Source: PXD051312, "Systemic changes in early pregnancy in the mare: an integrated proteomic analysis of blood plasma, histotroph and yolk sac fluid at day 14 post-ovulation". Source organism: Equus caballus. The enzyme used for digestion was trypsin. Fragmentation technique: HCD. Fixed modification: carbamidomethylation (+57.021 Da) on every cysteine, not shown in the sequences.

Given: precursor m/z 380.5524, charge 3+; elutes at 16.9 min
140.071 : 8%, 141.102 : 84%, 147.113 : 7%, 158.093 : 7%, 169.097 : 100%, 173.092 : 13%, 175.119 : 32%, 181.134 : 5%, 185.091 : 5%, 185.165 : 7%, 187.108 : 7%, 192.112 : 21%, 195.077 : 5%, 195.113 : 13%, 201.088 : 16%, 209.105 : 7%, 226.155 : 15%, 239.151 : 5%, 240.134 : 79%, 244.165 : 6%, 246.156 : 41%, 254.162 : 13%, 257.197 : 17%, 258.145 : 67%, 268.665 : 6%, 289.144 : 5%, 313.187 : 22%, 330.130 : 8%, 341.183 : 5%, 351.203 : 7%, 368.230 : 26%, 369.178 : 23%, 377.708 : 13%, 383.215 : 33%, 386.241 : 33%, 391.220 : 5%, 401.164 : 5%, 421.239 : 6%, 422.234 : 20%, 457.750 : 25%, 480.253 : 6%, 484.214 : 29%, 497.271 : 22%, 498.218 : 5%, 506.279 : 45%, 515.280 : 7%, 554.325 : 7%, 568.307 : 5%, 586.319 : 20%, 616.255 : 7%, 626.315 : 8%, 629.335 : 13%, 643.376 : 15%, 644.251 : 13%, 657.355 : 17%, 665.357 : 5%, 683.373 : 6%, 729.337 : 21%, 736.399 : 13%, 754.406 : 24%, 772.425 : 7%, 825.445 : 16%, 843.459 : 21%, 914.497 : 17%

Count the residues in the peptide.
The peptide is 11 residues long.

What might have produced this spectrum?
KPAAEEKKPAA - very high

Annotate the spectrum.
y3 258.145, y4 386.241, y6 643.376, y7 772.425, y8 843.459, y8^2+ 422.234, y9 914.497, y9^2+ 457.750, y10^2+ 506.279, b2 226.155, b4 368.230, b5 497.271, b6 626.315, b7 754.406, b7^2+ 377.708, y6-18^2+ 313.187, y8-18 825.445, b4-17 351.203, b5-17 480.253, b5-18^2+ 240.134, b7-18 736.399, internal PA-28 141.102, internal PA 169.097, internal AE-28 173.092, internal AE 201.088, internal KK 257.197, internal AEE 330.130, internal PAAE 369.178, internal AAEE 401.164, internal PAAEE 498.218, internal EEKK 515.280

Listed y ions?
y3, y4, y6, y7, y8, y9 and y10.

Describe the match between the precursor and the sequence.
The calculated value is m/z 380.5522, and the resulting error is +0.7 ppm.

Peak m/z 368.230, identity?
The annotation at m/z 368.230 is b4, which stands for the first 4 residues (KPAA), charge 1+.

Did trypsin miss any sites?
Yes: after K7 (1 in all).